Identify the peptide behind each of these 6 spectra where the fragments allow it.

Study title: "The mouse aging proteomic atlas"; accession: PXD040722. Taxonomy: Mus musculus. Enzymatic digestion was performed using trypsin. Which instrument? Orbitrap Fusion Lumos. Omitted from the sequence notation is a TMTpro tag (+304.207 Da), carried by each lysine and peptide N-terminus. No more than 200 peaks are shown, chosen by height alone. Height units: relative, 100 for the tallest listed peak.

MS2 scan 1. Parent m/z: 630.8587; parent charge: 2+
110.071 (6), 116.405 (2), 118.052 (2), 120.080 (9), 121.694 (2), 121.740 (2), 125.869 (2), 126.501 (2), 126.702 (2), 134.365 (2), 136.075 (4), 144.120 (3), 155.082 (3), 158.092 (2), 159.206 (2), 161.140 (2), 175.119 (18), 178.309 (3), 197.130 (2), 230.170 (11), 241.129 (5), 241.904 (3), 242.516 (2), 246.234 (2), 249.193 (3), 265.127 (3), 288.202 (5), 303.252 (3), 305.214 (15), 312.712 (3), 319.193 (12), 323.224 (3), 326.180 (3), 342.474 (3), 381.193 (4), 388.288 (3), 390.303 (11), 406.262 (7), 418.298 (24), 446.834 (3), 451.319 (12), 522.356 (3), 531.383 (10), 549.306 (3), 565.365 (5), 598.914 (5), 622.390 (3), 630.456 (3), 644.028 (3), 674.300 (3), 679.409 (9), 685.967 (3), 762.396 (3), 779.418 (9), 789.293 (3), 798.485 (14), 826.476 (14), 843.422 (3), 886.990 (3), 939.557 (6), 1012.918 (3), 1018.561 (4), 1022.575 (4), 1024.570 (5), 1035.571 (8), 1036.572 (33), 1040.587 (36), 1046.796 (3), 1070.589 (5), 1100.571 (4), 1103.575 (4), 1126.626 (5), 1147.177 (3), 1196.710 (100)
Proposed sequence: IFGGFLM[+15.9949]R
Conf.: 0.90
Also possible: none close
Precursor mass error: +0.6 ppm; Residues whose order the peaks leave open: none
Peaks accounted for: 175.119 -> y1, 843.422 -> y7, 418.298 -> b1, 565.365 -> b2, 622.390 -> b3, 679.409 -> b4, 826.476 -> b5, 939.557 -> b6, 158.092 -> y1-NH3, 779.418 -> y7-CH4SO, 390.303 -> a1, 798.485 -> a5, 120.080 -> immonium F, 305.214 -> tag ion

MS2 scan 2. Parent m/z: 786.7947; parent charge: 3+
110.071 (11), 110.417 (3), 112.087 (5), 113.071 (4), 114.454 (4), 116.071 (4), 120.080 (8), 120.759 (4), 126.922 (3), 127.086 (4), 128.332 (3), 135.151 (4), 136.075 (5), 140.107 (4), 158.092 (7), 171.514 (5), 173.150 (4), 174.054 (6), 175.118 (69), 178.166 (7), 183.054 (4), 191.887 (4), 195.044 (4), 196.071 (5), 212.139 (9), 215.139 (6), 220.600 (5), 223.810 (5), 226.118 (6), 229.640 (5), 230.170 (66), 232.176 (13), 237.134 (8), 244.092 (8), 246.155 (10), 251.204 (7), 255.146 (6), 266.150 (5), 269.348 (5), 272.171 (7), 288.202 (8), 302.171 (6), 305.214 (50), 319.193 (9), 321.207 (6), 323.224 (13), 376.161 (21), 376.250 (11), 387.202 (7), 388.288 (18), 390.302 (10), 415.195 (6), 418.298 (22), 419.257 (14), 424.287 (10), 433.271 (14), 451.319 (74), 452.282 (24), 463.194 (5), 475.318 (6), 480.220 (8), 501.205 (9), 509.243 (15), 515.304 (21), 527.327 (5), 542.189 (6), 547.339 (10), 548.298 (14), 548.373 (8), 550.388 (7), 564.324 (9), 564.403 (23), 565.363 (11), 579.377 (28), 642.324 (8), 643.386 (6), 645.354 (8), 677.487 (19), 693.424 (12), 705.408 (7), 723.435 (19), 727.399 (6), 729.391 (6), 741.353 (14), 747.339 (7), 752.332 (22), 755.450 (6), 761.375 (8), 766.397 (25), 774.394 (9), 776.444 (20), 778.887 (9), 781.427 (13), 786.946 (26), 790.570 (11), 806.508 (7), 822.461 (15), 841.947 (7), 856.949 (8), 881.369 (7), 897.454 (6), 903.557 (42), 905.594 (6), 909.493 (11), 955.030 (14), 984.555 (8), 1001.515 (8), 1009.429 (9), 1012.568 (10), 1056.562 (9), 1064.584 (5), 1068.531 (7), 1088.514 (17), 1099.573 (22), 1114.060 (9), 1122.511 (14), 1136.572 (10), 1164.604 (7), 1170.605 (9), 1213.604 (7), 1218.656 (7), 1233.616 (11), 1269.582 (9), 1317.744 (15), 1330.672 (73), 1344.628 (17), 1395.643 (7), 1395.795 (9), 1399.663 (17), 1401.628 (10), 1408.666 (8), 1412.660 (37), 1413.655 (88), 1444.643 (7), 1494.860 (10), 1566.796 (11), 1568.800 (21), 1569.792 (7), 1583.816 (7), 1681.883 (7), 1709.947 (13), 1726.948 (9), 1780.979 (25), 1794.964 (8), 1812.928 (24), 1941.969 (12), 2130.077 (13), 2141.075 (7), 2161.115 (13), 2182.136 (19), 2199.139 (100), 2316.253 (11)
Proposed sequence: QDENTKEDILLK
Conf.: 0.80
Also possible: something unlisted 0.20
Peaks accounted for: 451.319 -> y1, 564.403 -> y2, 677.487 -> y3, 790.570 -> y4, 905.594 -> y5, 433.271 -> b1, 548.298 -> b2, 1568.800 -> b8, 1681.883 -> b9, 1794.964 -> b10, 305.214 -> tag ion, 135.151 -> tag reporter, 1569.792 -> b8 isotope

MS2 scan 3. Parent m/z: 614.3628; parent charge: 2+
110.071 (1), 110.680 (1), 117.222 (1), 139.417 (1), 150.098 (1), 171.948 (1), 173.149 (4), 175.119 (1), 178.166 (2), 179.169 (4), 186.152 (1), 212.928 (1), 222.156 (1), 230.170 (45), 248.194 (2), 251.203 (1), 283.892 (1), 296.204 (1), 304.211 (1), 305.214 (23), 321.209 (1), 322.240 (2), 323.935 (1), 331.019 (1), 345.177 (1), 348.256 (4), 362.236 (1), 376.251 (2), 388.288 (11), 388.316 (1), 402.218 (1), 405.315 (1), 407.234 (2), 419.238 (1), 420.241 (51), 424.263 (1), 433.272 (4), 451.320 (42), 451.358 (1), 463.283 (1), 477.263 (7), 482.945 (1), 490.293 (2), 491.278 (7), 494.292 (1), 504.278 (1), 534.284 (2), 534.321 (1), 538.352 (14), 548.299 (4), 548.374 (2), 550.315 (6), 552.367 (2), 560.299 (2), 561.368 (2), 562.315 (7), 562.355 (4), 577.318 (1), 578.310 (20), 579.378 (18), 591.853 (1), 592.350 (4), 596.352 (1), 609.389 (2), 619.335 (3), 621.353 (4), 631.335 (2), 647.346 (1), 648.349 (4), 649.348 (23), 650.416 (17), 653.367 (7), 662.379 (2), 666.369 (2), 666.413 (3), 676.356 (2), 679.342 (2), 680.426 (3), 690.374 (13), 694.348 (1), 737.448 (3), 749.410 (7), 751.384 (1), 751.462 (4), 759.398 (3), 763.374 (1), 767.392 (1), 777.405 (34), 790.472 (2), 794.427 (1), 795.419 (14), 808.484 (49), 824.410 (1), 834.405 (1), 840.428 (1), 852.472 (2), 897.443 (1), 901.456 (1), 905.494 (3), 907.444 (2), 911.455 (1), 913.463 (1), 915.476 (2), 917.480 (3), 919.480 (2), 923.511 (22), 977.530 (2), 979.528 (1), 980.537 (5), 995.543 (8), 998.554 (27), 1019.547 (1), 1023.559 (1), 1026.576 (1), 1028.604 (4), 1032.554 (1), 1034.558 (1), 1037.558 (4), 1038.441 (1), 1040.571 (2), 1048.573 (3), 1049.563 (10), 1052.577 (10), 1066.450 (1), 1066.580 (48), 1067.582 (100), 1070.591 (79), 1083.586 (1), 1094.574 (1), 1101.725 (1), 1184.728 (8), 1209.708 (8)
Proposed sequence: AEGGASK
Conf.: 0.50
Also possible: something unlisted 0.50
Peaks accounted for: 451.320 -> y1, 538.352 -> y2, 609.389 -> y3, 666.413 -> y4, 852.472 -> y6, 376.251 -> b1, 562.315 -> b3, 619.335 -> b4, 690.374 -> b5, 777.405 -> b6, 759.398 -> b6-H2O, 348.256 -> a1, 534.321 -> a3, 662.379 -> a5, 749.410 -> a6, 305.214 -> tag ion

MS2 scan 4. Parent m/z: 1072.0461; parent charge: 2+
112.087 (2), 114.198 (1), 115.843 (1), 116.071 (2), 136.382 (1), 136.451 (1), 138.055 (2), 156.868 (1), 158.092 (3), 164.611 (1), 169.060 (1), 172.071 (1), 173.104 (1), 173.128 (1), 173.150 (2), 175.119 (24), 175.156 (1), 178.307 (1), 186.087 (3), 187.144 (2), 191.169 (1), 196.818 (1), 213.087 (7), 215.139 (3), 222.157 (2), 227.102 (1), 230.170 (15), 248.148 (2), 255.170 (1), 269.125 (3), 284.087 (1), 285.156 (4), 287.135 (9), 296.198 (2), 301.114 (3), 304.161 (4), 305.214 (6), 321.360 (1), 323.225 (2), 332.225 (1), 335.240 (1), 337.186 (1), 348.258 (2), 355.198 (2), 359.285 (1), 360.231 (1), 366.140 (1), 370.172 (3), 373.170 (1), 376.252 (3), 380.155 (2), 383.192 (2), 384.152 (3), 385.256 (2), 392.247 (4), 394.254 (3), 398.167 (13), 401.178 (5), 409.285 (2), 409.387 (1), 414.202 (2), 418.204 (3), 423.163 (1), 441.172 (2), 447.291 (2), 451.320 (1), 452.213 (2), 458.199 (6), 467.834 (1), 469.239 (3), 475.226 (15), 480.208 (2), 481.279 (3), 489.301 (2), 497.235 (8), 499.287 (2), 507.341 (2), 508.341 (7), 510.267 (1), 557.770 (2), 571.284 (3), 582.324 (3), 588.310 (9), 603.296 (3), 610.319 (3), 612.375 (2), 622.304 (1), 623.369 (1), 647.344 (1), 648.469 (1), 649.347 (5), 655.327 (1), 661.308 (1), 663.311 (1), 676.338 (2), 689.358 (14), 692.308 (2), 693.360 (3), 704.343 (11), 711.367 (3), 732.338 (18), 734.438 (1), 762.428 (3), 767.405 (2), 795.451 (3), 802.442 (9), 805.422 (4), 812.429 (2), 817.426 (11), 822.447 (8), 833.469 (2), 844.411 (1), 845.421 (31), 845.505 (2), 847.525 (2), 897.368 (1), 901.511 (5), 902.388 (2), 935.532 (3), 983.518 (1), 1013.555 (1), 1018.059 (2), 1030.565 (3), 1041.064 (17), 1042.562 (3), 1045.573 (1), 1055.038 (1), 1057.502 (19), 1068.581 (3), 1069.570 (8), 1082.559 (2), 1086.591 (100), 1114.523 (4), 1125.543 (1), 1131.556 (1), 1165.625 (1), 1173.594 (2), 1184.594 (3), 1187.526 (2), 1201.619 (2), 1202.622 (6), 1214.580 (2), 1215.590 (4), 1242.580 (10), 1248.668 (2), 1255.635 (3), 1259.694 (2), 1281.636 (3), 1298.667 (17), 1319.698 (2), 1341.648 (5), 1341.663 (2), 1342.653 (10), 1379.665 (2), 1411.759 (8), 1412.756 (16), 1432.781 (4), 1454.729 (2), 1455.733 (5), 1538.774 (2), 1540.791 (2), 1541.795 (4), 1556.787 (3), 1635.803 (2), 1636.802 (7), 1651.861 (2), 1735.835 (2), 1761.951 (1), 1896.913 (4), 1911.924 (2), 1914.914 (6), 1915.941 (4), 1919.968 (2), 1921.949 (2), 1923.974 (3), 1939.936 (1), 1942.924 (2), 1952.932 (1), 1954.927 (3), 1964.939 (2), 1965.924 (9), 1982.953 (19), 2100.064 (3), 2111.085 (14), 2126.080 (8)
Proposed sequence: none found

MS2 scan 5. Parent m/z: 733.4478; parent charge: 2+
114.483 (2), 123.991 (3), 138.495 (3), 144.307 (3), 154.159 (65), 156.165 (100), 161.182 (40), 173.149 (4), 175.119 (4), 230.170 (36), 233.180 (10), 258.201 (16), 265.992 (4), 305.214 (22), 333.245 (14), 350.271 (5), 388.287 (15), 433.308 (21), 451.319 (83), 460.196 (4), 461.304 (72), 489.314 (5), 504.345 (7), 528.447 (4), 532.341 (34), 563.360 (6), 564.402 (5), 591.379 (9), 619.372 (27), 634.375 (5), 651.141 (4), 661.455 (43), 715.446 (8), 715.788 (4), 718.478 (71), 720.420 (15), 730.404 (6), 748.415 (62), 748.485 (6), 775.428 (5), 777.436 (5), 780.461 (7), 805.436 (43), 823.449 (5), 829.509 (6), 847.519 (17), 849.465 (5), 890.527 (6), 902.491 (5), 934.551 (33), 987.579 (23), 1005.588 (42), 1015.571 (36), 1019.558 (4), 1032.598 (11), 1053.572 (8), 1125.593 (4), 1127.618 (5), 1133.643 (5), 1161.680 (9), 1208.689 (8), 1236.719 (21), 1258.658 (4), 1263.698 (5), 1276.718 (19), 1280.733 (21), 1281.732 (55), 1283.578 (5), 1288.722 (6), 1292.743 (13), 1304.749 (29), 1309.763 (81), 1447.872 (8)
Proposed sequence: none found

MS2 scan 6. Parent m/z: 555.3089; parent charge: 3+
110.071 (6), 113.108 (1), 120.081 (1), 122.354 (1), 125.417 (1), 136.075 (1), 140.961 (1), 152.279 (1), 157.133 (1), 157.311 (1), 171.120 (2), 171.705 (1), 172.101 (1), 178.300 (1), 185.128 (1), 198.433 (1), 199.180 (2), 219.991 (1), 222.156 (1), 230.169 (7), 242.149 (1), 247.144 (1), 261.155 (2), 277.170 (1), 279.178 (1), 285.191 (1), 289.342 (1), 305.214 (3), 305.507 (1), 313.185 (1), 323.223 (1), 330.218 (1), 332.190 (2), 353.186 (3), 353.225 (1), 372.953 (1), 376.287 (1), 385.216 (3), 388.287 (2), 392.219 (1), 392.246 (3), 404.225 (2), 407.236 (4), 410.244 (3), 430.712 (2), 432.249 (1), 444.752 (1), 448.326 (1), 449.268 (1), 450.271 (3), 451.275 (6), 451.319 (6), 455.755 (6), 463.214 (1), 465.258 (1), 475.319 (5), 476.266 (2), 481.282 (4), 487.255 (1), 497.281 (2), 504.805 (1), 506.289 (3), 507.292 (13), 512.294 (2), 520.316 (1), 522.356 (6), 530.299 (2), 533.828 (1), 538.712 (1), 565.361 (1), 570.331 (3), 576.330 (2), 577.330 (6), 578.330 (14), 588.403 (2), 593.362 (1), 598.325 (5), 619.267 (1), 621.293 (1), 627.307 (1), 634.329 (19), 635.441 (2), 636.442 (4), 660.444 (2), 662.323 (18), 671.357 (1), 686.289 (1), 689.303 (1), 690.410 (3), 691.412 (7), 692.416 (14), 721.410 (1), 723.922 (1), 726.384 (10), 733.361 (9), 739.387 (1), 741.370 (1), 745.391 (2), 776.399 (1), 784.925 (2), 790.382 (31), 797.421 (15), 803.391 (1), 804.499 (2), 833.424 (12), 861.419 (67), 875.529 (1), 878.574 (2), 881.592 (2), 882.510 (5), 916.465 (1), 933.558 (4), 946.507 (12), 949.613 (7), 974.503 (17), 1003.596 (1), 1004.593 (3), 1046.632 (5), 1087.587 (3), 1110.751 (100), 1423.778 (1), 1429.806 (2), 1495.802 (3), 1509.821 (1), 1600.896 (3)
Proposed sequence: unknown